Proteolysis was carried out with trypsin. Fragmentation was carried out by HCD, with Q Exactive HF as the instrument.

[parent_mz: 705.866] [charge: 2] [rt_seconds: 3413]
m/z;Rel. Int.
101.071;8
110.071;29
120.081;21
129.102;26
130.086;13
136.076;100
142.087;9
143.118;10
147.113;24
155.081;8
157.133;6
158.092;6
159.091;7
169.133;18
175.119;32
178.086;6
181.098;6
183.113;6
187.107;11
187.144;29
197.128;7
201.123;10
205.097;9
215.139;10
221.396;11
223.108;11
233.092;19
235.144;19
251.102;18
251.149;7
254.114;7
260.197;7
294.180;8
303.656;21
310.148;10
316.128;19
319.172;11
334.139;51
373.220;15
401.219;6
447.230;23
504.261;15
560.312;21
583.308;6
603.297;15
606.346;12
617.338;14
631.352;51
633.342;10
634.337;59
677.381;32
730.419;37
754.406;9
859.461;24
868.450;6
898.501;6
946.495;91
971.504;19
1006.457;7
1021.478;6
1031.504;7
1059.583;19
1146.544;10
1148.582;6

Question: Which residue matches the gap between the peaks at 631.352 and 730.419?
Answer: The residue mass of valine (V) is 99.068, which matches the gap of 99.067.

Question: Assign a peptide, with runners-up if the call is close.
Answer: {"YSTISEVALQSGR": "near certain, 99%"}

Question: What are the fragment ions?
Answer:
ion	m/z
y1	175.119
y3	319.172
y4	447.230
y5	560.312
y6	631.352
y7	730.419
y8	859.461
y9	946.495
y10	1059.583
b2	251.102
y1-NH3	158.092
b2-H2O	233.092
b3-H2O	334.139
a2	223.108
IS-H2O internal	183.113
TI-CO internal	187.144
TI-H2O internal	197.128
IS internal	201.123
TI internal	215.139
imm. Q	101.071
imm. Y	136.076

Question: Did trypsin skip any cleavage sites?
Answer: Count: 0.